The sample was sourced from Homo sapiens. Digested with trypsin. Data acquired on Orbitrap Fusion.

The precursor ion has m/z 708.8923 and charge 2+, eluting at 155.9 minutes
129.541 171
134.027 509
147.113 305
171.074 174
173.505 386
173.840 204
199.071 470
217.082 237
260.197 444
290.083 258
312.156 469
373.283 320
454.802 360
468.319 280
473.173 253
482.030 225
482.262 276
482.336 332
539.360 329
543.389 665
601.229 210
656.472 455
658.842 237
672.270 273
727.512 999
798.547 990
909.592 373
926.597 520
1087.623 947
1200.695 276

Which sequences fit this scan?
ESLC[Carboxymethyl]QAALGLILK
ID confidence: 0.99
Other possibilities: none close

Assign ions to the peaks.
727.512  y7
798.547  y8
1087.623  y10
543.389  y5
926.597  y9
199.071  b2-H2O
312.156  b3-H2O
656.472  y6
260.197  y2
909.592  y9-NH3
373.283  y3
147.113  y1
1200.695  y11
672.270  b6-H2O
290.083  internal C[Carboxymethyl]Q
473.173  b4-H2O
217.082  b2
601.229  b5-H2O

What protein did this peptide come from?
Methylcrotonoyl-CoA carboxylase subunit alpha, mitochondrial (MCCC1, Q96RQ3), residues 506 to 518.

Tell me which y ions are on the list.
y1, y2, y3, y5, y6, y7, y8, y9, y10 and y11.

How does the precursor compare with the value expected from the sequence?
The mass error is +0.5 ppm, as the calculated m/z is 708.8920.